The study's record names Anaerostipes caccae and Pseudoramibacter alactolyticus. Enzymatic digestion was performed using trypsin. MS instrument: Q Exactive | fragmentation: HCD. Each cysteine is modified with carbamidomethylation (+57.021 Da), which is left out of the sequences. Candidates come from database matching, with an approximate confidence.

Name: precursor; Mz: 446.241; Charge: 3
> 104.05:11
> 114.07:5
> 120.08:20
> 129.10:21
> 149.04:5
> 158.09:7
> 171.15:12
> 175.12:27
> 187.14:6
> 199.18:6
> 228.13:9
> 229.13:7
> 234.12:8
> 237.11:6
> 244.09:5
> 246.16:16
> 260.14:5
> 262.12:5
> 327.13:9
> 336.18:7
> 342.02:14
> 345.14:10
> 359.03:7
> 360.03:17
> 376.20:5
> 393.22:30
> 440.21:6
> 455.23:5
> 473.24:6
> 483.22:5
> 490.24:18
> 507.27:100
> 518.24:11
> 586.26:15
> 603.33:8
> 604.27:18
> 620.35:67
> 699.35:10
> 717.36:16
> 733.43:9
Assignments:
y1 +R: 175.12
y2 +A: 246.16
y3 +F: 393.22
y4 +N: 507.27
y5 +L: 620.35
y6 +I: 733.43
b2 +MK: 260.14
b6: 604.27
b7 +I: 717.36
y1-NH3: 158.09
y2-NH3: 229.13
y3-NH3: 376.20
y4-NH3: 490.24
b7-H2O: 699.35
int LN: 228.13
int NF-CO: 234.12
int DGA: 244.09
int NF: 262.12
int DGAT: 345.14
imm(M): 104.05
imm(F): 120.08
Candidates:
1. MKDGATILNFAR (prob. 95%)
PTMs: none
Elemental formula: C58H97N17O17S
Cleavages seen: 7 of 11
Species: Anaerostipes caccae
Order not shown by the fragments: M1-K2, D3-T6